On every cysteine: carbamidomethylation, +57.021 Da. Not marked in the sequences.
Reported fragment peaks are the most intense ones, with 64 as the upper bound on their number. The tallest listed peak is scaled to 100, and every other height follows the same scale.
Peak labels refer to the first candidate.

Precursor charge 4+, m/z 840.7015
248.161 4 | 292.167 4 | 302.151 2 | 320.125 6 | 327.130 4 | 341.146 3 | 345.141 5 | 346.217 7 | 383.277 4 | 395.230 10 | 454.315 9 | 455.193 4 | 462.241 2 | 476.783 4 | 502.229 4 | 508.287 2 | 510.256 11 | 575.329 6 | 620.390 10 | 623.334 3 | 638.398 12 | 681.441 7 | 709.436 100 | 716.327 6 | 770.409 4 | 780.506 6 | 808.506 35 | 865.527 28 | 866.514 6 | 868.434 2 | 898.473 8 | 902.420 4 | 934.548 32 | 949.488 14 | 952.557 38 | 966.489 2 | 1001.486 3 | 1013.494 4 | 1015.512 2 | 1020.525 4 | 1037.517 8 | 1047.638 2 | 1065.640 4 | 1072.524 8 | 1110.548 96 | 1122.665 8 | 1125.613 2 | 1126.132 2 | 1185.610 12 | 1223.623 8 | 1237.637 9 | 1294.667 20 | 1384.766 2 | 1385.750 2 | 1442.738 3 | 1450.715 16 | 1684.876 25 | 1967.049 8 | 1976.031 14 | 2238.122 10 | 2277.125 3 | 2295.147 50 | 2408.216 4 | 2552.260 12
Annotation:
709.436: b7
1110.548: y9
2295.147: y20
952.557: b10
808.506: b8
934.548: b10-18
865.527: b9
1684.876: y15
1294.667: y11
1976.031: y17
638.398: b6
510.256: y4
620.390: b6-18
2238.122: y19
395.230: y3
454.315: b4
898.473: y7
1967.049: b19
1223.623: y10
1037.517: y18-17^2+
1122.665: b12
346.217: b7-18^2+
681.441: a7
780.506: a8
320.125: internal-GFD
575.329: internal-PGHVAL
716.327: internal-PDQFID
476.783: b10^2+
292.167: internal-YK
1013.494: y8
248.161: y2
770.409: y6
1065.640: b11
383.277: b3
2408.216: y21
341.146: internal-PDQ
2277.125: y20-18
1047.638: b11-18
1384.766: b14
Rank 1: RIIAPSAVGSLGFDYKPGHVALPDQFIDFTK
Estimated probability: 99%
Alternatives: none
PTMs: none
Molecular formula: C157H239N39O43
Monoisotopic mass: 3358.7714 Da
Bonds covered: 21 of 30
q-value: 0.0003
Source protein: Purine nucleoside phosphorylase (NVIE_017220, A0A060HR46)
Protein's organism: Nitrososphaera viennensis

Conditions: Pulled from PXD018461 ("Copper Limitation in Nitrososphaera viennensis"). Material from Nitrososphaera viennensis EN76 was analysed. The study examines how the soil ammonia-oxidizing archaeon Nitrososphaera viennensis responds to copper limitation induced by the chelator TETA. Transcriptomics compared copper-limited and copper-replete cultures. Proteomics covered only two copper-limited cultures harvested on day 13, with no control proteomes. Recorded for this sample: strain: EN76; material: cells; treatment: copper limitation (TETA chelator); time: 13 days; extract: TRIzol protein extract. Protein cleavage by trypsin. The instrument was Q Exactive Plus. The software merged each recognised isotope cluster into one peak at charge 1.